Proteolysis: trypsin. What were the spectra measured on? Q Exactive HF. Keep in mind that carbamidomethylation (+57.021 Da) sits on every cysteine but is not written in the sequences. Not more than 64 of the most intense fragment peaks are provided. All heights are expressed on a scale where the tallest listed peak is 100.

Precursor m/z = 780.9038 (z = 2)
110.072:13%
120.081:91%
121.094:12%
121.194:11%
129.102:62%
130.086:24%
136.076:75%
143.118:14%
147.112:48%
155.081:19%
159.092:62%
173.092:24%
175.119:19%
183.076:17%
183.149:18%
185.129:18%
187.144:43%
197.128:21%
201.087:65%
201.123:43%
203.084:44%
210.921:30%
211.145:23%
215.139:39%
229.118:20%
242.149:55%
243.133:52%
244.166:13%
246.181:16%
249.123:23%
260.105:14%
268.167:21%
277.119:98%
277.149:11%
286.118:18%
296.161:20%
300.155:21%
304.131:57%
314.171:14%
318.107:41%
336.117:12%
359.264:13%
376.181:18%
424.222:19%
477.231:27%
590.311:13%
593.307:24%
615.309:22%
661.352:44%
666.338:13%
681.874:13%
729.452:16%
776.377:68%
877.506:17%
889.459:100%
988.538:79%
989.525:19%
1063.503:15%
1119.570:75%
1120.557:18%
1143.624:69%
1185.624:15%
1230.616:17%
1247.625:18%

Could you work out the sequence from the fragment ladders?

With m/z 780.9038 and charge 2+, the precursor has a neutral mass of 1559.793 Da.

Stepping through the y ions from the C-terminus, beginning from water plus a proton (19.018):
y1 147.112: +128.094 = K
y3 376.181: +229.069 = a gap, perhaps D + N
y4 477.231: +101.050 = T
y5 590.311: +113.080 = L/I
y6 661.352: +71.041 = A
y7 776.377: +115.025 = D
y8 889.459: +113.082 = L/I
y9 988.538: +99.079 = V
y10 1119.570: +131.032 = M
y11 1247.625: +128.055 = Q
The gap from the last y ion to the whole peptide (MH+) is 313.18, which corresponds to a gap that this step does not resolve

In the b series, reading runs from the N-terminus and begins at a proton (1.007):
b2 201.087: +200.080 = a gap, perhaps A + E
b3 314.171: +113.084 = L/I
b ion 1185.624: +871.453 = a gap that this step does not resolve
End of the b ladder to MH+ - H2O: 357.17 = a gap that this step does not resolve

These singly charged ions give only part of the sequence: [200.080 Da]LQMVLDALT[229.069 Da]K. Read L as L or I.

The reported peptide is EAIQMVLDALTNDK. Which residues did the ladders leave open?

Gap 200.080 -> EA (200.080)
Gap 229.069 -> ND (229.070)
Total: 1559.787 Da calculated, 1559.793 Da from the precursor.

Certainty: 0.99
Ion assignments:
m/z 129.102: y1-H2O
m/z 130.086: y1-NH3
m/z 147.112: y1
m/z 173.092: a2
m/z 183.076: b2-H2O
m/z 201.087: b2
m/z 296.161: b3-H2O
m/z 300.155: int. LDA
m/z 314.171: b3
m/z 376.181: y3
m/z 424.222: b4-H2O
m/z 477.231: y4
m/z 590.311: y5
m/z 615.309: y11-H2O^2
m/z 661.352: y6
m/z 776.377: y7
m/z 889.459: y8
m/z 988.538: y9
m/z 1119.570: y10
m/z 1185.624: b11
m/z 1230.616: y11-NH3
m/z 1247.625: y11